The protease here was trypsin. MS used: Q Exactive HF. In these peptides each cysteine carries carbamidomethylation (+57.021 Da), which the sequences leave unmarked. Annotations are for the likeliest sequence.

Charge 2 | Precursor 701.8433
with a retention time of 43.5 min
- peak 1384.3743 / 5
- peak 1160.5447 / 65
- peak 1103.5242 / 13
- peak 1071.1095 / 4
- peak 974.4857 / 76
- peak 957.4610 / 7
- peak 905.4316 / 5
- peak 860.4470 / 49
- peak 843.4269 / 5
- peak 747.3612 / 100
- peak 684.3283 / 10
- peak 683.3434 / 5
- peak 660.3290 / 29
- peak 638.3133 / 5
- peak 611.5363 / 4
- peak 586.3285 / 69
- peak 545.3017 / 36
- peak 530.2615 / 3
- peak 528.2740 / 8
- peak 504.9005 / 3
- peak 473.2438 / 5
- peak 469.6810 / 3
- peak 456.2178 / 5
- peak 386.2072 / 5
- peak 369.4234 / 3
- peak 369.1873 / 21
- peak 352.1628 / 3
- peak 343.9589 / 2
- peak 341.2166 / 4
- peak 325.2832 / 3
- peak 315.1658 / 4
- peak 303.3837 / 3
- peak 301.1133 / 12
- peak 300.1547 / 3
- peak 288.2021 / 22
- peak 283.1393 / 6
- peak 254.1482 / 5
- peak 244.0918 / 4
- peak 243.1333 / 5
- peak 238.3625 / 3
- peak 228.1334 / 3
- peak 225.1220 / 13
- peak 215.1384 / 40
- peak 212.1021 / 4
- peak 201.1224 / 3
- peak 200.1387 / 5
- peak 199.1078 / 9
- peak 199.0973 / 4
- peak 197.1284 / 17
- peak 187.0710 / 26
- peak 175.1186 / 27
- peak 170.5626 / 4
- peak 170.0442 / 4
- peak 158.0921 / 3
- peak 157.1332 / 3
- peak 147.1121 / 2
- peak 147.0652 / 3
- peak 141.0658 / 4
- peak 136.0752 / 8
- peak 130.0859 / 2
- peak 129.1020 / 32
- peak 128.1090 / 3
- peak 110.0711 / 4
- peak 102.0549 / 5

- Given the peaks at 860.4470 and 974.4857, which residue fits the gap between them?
  The separation is 114.0387, consistent with asparagine (N) at residue mass 114.0429.

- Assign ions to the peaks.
  - 175.12: y1
- 288.20: y2
- 545.30: y4
- 660.33: y5
- 747.36: y6
- 860.45: y7
- 974.49: y8
- 1103.52: y9
- 1160.54: y10
- 243.13: b2
- 300.15: b3
- 158.09: y1-NH3
- 528.27: y4-NH3
- 957.46: y8-NH3
- 225.12: b2-H2O
- 638.31: b6-H2O
- 102.05: a1
- 215.14: a2
- 187.07: int GE
- 200.14: int NL-CO
- 201.12: int LS
- 228.13: int NL
- 244.09: int EN
- 301.11: int GEN
- 315.17: int NLS

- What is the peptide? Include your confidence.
  - ELGENLSDQELR (99%)

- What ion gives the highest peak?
  The identity of the m/z 747.3612 peak is y6: the last 6 residues (SDQELR), charge 1+.

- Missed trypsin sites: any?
  Zero.

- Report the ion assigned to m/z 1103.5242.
  That peak, m/z 1103.5242, is y9: the last 9 residues (ENLSDQELR), charge 1+.

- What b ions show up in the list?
  b2 and b3.